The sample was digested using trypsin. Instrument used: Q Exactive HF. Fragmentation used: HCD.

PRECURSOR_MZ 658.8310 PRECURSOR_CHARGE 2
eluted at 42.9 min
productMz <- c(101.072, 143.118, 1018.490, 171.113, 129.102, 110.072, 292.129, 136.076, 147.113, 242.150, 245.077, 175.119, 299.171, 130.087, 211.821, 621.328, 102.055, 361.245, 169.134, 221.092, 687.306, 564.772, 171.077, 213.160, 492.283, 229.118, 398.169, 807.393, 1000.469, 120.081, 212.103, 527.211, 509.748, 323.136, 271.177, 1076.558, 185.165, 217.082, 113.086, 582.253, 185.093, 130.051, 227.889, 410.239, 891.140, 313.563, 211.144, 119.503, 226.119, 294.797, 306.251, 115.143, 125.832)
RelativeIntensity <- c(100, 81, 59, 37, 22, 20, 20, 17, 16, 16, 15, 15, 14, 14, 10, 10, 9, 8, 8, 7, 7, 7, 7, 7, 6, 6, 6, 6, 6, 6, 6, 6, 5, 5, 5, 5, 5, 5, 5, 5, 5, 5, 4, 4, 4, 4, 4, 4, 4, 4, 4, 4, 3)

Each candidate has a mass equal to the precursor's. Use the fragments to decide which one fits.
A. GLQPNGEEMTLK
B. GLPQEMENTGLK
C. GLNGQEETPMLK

A; GLQPNGEEMTLK. Matched b and y ions: 9 for A, 2 for B and 2 for C.

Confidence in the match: secure
Annotation: 101.072 imm. Q | 143.118 a2 | 1018.490 y9 | 171.113 b2 | 129.102 y1-H2O | 147.113 y1 | 242.150 int(LQ) | 299.171 b3 | 130.087 y1-NH3 | 621.328 y5 | 102.055 imm. E | 361.245 y3 | 564.772 y10-H2O++ | 492.283 y4 | 398.169 int(PNGE) | 807.393 y7 | 1000.469 y9-H2O | 212.103 int(PN) | 527.211 int(PNGEE) | 509.748 y9++ | 271.177 a3 | 226.119 int(QP)